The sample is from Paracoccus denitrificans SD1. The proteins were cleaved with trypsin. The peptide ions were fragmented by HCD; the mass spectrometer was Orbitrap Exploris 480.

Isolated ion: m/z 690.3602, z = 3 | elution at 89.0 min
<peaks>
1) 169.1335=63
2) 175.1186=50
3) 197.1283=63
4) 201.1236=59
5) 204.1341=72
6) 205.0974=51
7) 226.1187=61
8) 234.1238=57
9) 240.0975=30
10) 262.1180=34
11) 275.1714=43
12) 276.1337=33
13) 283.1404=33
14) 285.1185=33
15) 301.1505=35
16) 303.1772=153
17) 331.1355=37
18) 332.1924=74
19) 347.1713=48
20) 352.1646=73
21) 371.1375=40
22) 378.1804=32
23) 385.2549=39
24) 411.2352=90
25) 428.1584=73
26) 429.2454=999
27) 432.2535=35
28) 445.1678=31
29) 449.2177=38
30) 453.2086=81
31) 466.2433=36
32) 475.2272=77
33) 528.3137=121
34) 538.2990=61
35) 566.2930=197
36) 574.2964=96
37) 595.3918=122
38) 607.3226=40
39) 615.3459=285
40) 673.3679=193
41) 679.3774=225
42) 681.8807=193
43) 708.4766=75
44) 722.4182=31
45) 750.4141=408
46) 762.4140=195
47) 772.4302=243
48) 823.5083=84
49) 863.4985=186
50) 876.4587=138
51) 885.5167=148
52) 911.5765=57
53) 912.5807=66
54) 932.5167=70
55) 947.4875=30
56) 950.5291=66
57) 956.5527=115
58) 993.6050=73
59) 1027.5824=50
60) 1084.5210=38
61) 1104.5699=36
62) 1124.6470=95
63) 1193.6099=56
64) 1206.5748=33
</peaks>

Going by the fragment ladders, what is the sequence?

A precursor at m/z 690.3602 with charge 3+ means a neutral mass of 2068.059 Da.

From the C-terminus, the y series, with water plus one proton (19.018) as its origin:
y2 204.1341: +185.1163 = a gap that could be G + K
y3 275.1714: +71.0373 = A
y4 332.1924: +57.0210 = G
y5 429.2454: +97.0530 = P
y6 528.3137: +99.0683 = V
y7 615.3459: +87.0322 = S
y8 762.4140: +147.0681 = F
y9 876.4587: +114.0447 = N
y10 947.4875: +71.0288 = A
y? 1206.5748: +259.0873 = a gap that could be M + Q
Subtract the last y ion from the whole peptide (MH+): 862.49 = an open gap

Stepping through the b ions from the N-terminus, beginning from a proton (1.007):
b? 453.2086: +452.2013 = an open gap
b? 566.2930: +113.0844 = L/I
b? 679.3774: +113.0844 = L/I
b? 750.4141: +71.0367 = A
b? 863.4985: +113.0844 = L/I
b? 950.5291: +87.0306 = S
b? 1193.6099: +243.0808 = a gap that could be D + Q, or E + N, or G + W

From b 950.5291, y 947.4875 and the neutral mass: 172.06 = a gap that could be D + G

These singly charged ions give only part of the sequence: (452.2013 Da)LLALS(172.06 Da)ANFSVPGA(185.1163 Da). L stands for leucine or isoleucine, which have the same mass.

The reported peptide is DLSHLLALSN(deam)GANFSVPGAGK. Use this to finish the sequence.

- DLSH: calculated 452.202, observed 452.2013
- N(deam)G: calculated 172.048, observed 172.06
- GK: calculated 185.116, observed 185.1163
Peptide mass: 2068.059 Da (calculated).

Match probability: 0.95
What each peak is:
- 204.1341: y2+ +GK
- 275.1714: y3+ +A
- 332.1924: y4+ +G
- 429.2454: y5+ +P
- 528.3137: y6+ +V
- 615.3459: y7+ +S
- 762.4140: y8+ +F
- 876.4587: y9+ +N
- 947.4875: y10+ +A
- 1206.5748: y13+ +SN(deam)G
- 453.2086: b4+
- 566.2930: b5+ +L
- 679.3774: b6+ +L
- 750.4141: b7+ +A
- 863.4985: b8+ +L
- 432.2535: b8++
- 950.5291: b9+ +S
- 1193.6099: b12+ +N(deam)GA
- 932.5167: b9-H2O+
- 1104.5699: b11-H2O+
- 201.1236: a2+
- 538.2990: a5+
- 722.4182: a7+
- 169.1335: int VP-CO
- 197.1283: int VP
- 226.1187: int PGA
- 234.1238: int NF-CO
- 262.1180: int NF
- 283.1404: int PGAG